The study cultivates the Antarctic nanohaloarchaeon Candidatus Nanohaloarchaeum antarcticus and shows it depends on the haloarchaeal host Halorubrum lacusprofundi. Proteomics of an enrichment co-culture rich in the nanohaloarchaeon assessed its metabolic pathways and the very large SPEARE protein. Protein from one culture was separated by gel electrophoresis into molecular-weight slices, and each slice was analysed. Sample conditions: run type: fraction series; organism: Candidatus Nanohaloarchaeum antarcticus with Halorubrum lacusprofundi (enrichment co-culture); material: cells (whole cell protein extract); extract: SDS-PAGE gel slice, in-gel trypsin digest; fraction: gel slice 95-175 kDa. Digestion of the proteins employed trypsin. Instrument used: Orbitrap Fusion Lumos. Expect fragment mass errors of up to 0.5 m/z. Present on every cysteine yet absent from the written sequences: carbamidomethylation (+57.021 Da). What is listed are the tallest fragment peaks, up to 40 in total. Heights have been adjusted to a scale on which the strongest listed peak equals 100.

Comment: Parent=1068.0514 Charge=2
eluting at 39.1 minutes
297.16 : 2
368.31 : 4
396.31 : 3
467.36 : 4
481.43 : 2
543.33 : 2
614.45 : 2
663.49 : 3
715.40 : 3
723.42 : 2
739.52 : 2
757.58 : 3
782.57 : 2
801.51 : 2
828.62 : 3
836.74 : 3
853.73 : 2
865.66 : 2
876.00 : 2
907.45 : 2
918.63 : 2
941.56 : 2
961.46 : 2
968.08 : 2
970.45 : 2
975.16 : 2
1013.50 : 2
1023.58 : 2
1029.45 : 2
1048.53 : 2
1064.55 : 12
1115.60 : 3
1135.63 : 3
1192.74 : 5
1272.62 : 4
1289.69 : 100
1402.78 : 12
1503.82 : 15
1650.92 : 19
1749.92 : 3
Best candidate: AAAATVFTLPGAPMIYAGQER, 0.99
Formula: C96H151N25O28S
Mass error: +0.1 ppm
Backbone bonds with an ion: 9 of 20
Neutral mass: 2134.088 Da
Ions assigned: 368.31 b5-H2O; 467.36 b6-H2O; 543.33 y5-NH3; 614.45 b7-H2O; 715.40 b8-H2O; 723.42 y6; 828.62 b9-H2O; 1023.58 y20-H2O^2; 1064.55 y9; 1135.63 y10; 1192.74 y11; 1272.62 y12-NH3; 1289.69 y12; 1402.78 y13; 1503.82 y14; 1650.92 y15; 1749.92 y16